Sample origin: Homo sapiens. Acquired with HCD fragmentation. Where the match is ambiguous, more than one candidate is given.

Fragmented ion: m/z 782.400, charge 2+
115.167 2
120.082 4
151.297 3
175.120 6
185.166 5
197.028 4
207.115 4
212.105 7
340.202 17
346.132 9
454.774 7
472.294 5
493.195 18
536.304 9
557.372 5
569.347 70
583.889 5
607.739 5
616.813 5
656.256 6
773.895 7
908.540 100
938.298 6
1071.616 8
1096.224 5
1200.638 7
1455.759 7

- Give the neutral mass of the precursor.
  By the relation M = (m/z − 1.00728) × 2, M is 1562.785 Da.

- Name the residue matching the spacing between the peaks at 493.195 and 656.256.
  The two peaks differ by 163.061; this matches tyrosine (Y), residue mass 163.063.

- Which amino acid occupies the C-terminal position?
  Arginine, written R.

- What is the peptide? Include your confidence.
  FSEEYPNKPPTVR
How sure: 0.99

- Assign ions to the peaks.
  908.540 y8; 569.347 y5; 493.195 b4; 340.202 int(PNK); 536.304 y9^2; 1071.616 y9; 212.105 int(PN); 454.774 y8^2; 1200.638 y10; 773.895 precursor-NH3^2; 656.256 b5; 175.120 y1; 472.294 y4; 120.082 immonium F; 207.115 a2

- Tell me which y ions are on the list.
  y1, y4, y5, y8, y9 and y10.

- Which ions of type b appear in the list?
  b4 and b5.

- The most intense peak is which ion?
  m/z 908.540 = y8; the last 8 residues (PNKPPTVR), charge 1+.